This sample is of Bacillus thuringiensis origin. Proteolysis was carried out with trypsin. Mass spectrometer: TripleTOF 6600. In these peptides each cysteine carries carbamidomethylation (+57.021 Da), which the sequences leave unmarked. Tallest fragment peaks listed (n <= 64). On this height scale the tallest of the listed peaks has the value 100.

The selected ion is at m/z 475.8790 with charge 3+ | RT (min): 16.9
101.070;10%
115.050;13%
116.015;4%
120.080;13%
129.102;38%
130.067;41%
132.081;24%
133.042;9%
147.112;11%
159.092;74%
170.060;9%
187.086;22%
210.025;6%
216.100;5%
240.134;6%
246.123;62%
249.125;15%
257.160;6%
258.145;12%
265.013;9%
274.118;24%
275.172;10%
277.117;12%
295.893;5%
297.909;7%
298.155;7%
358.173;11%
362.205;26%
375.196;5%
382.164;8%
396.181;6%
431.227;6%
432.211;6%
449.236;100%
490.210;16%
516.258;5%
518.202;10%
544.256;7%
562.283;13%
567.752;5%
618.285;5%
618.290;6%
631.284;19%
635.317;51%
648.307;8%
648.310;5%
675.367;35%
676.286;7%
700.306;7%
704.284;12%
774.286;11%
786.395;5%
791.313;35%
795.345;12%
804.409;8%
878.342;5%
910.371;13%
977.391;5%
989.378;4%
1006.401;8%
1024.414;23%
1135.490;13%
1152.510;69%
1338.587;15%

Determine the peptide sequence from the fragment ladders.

For the precursor at m/z 475.8790 in charge state 3+, the neutral mass is 1424.615 Da.

From the C-terminus, the y series, with water plus one proton (19.018) as its origin:
y1 147.112: +128.094 = K
y2 275.172: +128.060 = Q
y3 362.205: +87.033 = S
y4 449.236: +87.031 = S
y5 635.317: +186.081 = W
y6 795.345: +160.028 = C(+57.02)
y7 910.371: +115.026 = D
y8 1024.414: +114.043 = N
y9 1152.510: +128.096 = K
y10 1338.587: +186.077 = W
The whole peptide (MH+) lies 87.04 above the last y ion, matching S

b-ion series, N-terminus onward, starting at 1.007 (a proton):
b2 274.118: +273.111 = possibly C(+57.02) + L/I, or S + W (order not shown)
b4 516.258: +242.140 = possibly E + L/I, or K + N (order not shown)
b5 631.284: +115.026 = D
b6 791.313: +160.029 = C(+57.02)
b7 977.391: +186.078 = W

The peptide comes out as SWKNDCWSSQK, calculated mass 1424.614 Da.

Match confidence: secure
Explained peaks: [(101.070, "Q immonium"), (129.102, "y1-H2O"), (133.042, "C(cam) immonium"), (147.112, "y1"), (159.092, "W immonium"), (216.100, "int(SQ)"), (246.123, "a2"), (257.160, "y2-H2O"), (258.145, "y2-NH3"), (274.118, "b2"), (275.172, "y2"), (358.173, "int(KND)"), (362.205, "y3"), (431.227, "y4-H2O"), (432.211, "y4-NH3"), (449.236, "y4"), (516.258, "b4"), (518.202, "int(KNDC)"), (567.752, "y9-H2O(2+)"), (618.290, "y5-NH3"), (631.284, "b5"), (635.317, "y5"), (774.286, "b6-NH3"), (791.313, "b6"), (795.345, "y6"), (910.371, "y7"), (977.391, "b7"), (1006.401, "y8-H2O"), (1024.414, "y8"), (1135.490, "y9-NH3"), (1152.510, "y9"), (1338.587, "y10")]